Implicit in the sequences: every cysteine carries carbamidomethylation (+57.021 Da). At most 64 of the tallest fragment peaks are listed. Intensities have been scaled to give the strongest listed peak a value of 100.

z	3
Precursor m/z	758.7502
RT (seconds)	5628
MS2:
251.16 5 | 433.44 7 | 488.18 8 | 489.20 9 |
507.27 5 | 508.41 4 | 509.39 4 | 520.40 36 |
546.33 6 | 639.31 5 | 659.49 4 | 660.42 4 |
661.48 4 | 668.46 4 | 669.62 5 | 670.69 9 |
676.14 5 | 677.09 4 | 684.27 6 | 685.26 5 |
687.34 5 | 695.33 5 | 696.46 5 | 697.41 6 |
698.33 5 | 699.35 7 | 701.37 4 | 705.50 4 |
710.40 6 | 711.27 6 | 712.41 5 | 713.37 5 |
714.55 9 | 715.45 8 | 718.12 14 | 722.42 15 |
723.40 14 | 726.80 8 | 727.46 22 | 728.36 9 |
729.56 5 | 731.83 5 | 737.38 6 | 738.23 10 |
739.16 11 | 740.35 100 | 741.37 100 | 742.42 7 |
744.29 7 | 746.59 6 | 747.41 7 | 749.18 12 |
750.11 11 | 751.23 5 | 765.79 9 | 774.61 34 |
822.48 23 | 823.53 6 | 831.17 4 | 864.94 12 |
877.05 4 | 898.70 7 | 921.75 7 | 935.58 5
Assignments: y14²⁺ at 774.61 | y7 at 822.48 | b7 at 727.46 | b14-H2O²⁺ at 718.12 | b16²⁺ at 864.94 | b7 M+1 at 728.36 | b13²⁺ at 670.69 | y5 at 546.33 | y7 M+1 at 823.53 | y8 at 935.58 | y6 at 659.49
Rank 1: TGLNDIIPVSNNTIYILTQGK
Probability correct: 0.90
Chemical formula: C101H168N26O33
Bonds covered: 5 of 20
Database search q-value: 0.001
Protein match: Uncharacterized protein BB_0028 (BB_0028, O51059)
Location: 316-336
Organism: Borreliella burgdorferi
Order not fixed by the main ion series: T1-I7, P8-T13, L17-K21

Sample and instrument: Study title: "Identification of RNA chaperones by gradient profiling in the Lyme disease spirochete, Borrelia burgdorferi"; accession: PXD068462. Source species: Borreliella burgdorferi. Gradient profiling of Borrelia burgdorferi lysate on a glycerol gradient to find RNA-binding proteins that co-sediment with small RNAs and nascent mRNAs. Proteins in each gradient fraction of one lysate were identified by label-free LC-MS/MS; candidate proteins were then tested for RNA chaperone activity in vitro. Recorded for this sample: run type: fraction series; strain: B31-5A4; material: cell lysate; medium: BSK-II medium; extract: glycerol gradient 10-40% fraction; fraction: fraction 5. Cleavage enzyme: trypsin. Note that the data were acquired on LTQ Orbitrap Velos with CID fragmentation. Fragments were measured at unit resolution, so match them within 0.5 m/z.